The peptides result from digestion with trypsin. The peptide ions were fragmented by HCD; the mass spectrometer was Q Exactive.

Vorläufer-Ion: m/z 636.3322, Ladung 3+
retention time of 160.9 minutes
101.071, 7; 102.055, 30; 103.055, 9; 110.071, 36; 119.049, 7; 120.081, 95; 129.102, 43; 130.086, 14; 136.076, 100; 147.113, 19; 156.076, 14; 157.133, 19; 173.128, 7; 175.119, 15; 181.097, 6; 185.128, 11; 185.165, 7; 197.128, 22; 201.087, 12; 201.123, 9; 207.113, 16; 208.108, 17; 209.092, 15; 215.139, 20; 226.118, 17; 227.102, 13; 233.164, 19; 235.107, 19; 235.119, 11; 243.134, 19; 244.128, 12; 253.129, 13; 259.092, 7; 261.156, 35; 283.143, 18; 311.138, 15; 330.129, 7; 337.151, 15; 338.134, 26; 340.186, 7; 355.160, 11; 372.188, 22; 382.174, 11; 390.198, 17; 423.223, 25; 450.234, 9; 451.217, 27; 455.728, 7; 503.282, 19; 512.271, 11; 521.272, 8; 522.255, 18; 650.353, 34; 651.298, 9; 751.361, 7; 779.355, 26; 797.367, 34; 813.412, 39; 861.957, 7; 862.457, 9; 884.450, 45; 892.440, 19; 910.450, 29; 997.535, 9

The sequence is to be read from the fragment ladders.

The 3+ precursor at m/z 636.3322 corresponds to a neutral mass of 1905.975 Da.

y series read C-terminus first; origin at water plus a proton (19.018):
y1 147.113: +128.095 = K
y2 261.156: +114.043 = N
y3 390.198: +129.042 = E
y4 503.282: +113.084 = L/I
y5 650.353: +147.071 = F
y6 813.412: +163.059 = Y
y7 884.450: +71.038 = A
y8 997.535: +113.085 = L/I
Beyond the last y ion, up to the whole peptide (MH+): 909.45 = a gap, left open

The b ladder begins at 1.007 (a proton) and is read from the N-terminus:
b2 226.118: +225.111 = perhaps P + Q (order unknown)
b3 355.160: +129.042 = E
b(n) 797.367: +442.207 = a gap, left open
b(n) 910.450: +113.083 = L/I

The steps fix [225.111]E[442.207]LLAYFLENK, where a mass stands for residues that they leave open. Each L may be isoleucine.

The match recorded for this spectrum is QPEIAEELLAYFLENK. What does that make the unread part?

QP weighs 225.111, for the gap of 225.111.
IAEE weighs 442.206, for the gap of 442.207.
The peptide's calculated mass is 1905.972 Da.

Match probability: 99%
Identified fragments: 101.071 -> a(1)+ | 102.055 -> imm(E) | 120.081 -> imm(F) | 129.102 -> y(1)-H2O+ | 130.086 -> y(1)-NH3+ | 136.076 -> imm(Y) | 147.113 -> y(1)+ | 157.133 -> internal-IA-CO | 185.128 -> internal-IA | 201.087 -> internal-AE | 207.113 -> internal-AY-CO | 208.108 -> b(2)-H2O+ | 209.092 -> b(2)-NH3+ | 215.139 -> internal-EI-CO | 226.118 -> b(2)+ | 227.102 -> internal-PE | 235.107 -> internal-AY | 243.134 -> internal-EI | 244.128 -> y(2)-NH3+ | 259.092 -> internal-EE | 261.156 -> y(2)+ | 283.143 -> internal-YF-CO | 311.138 -> internal-YF | 330.129 -> internal-AEE | 337.151 -> b(3)-H2O+ | 338.134 -> b(3)-NH3+ | 340.186 -> internal-PEI | 355.160 -> b(3)+ | 372.188 -> y(3)-H2O+ | 382.174 -> internal-AYF | 390.198 -> y(3)+ | 450.234 -> b(4)-H2O+ | 451.217 -> b(4)-NH3+ | 503.282 -> y(4)+ | 521.272 -> b(5)-H2O+ | 522.255 -> b(5)-NH3+ | 650.353 -> y(5)+ | 651.298 -> b(6)-NH3+ | 779.355 -> b(7)-H2O+ | 797.367 -> b(7)+ | 813.412 -> y(6)+ | 884.450 -> y(7)+ | 892.440 -> b(8)-H2O+ | 910.450 -> b(8)+ | 997.535 -> y(8)+